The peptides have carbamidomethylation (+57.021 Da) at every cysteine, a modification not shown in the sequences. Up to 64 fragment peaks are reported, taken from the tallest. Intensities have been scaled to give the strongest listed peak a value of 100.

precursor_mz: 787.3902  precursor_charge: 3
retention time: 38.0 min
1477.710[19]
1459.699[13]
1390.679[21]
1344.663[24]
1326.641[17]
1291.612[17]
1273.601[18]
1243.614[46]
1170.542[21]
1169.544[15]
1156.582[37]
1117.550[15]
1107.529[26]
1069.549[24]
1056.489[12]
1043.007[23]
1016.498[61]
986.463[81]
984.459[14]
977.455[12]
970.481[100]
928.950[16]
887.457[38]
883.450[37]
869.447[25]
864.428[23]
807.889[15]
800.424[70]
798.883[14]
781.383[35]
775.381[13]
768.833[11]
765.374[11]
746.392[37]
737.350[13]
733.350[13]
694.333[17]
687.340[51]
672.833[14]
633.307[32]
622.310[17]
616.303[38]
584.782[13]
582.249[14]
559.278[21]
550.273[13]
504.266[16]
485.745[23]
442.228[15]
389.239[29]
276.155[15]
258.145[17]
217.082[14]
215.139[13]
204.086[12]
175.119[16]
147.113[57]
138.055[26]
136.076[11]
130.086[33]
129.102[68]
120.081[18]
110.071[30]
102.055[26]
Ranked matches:
* SLRGSDALSETSSVSHIEDLEK | 0.99
Formula: C97H162N28O40; Theoretical neutral mass: 2359.1503 Da; Precursor error: -0.7 ppm; Matched intensity: 85%; Bond coverage: 16 of 21; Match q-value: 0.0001; Protein: Pyridoxal-dependent decarboxylase domain-containing protein 1 (PDXDC1, Q6P996); Taxon: Homo sapiens; Measured neutral mass: 2359.149 Da
What each peak is:
y1	147.113
y2	276.155
y3	389.239
y4	504.266
y5	633.307
y6	746.392
y7	883.450
y7++	442.228
y8	970.481
y8++	485.745
y9	1069.549
y10	1156.582
y11	1243.614
y11++	622.310
y12	1344.663
y12++	672.833
y13++	737.350
b6	616.303
b7	687.340
b8	800.424
b9	887.457
b10	1016.498
b11	1117.550
b11++	559.278
b13	1291.612
b14	1390.679
b15	1477.710
b16++	807.889
b17++	864.428
b18++	928.950
b19++	986.463
b20++	1043.007
b21++	1107.529
y1-H2O	129.102
y1-NH3	130.086
y2-H2O	258.145
y12-H2O	1326.641
b9-H2O	869.447
b11-H2O++	550.273
b13-H2O	1273.601
b15-H2O	1459.699
b16-H2O++	798.883
b19-H2O++	977.455
p-H2O+++	781.383
int SE	217.082
imm E	102.055
imm H	110.071

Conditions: The sample analysed here came from Homo sapiens. Sample details: material: right atrium biopsy; clinical group: mitral valve regurgitation; fraction: 9. The digestion used trypsin. Fragmentation was carried out by HCD, with Q Exactive as the instrument.